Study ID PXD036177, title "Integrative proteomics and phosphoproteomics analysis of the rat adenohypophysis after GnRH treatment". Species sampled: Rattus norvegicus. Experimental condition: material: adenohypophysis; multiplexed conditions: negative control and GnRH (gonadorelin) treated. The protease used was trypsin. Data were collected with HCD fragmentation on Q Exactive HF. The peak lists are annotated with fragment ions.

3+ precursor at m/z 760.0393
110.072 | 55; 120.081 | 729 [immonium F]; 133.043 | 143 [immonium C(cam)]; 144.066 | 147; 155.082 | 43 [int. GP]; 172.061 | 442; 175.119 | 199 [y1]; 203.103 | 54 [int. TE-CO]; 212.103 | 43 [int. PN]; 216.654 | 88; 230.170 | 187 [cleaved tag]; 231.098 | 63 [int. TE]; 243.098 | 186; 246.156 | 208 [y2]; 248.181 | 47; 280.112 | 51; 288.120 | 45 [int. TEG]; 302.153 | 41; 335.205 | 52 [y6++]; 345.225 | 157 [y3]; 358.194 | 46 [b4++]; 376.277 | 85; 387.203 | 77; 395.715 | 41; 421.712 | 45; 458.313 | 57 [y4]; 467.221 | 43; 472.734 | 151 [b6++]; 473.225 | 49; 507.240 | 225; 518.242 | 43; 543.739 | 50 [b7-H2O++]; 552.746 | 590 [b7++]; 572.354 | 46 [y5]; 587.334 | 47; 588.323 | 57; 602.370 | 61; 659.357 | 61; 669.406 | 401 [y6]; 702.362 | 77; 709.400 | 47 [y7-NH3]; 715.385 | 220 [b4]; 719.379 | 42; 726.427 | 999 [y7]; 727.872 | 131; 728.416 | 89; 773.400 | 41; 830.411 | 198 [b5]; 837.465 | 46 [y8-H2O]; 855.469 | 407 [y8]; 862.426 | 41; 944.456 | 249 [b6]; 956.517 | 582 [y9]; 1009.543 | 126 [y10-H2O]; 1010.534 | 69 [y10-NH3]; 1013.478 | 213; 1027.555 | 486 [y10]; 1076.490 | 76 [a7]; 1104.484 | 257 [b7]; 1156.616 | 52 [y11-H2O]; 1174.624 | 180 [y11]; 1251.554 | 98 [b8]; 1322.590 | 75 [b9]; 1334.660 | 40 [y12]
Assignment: (tmt)-AADK(succ)DNC(cam)FATEGPNLVAR, probability 0.90
Molecular formula: C93[13C]4H153N26[15N]O34S | Monoisotopic mass: 2277.0899 Da | Matched intensity: 75% | Cleavages seen: 14 of 17 | Protein: Albumin (Alb, P02770) | Protein positions: 585-602 | Observed mass: 2277.096 Da | Residues whose order the peaks leave open: A1-K4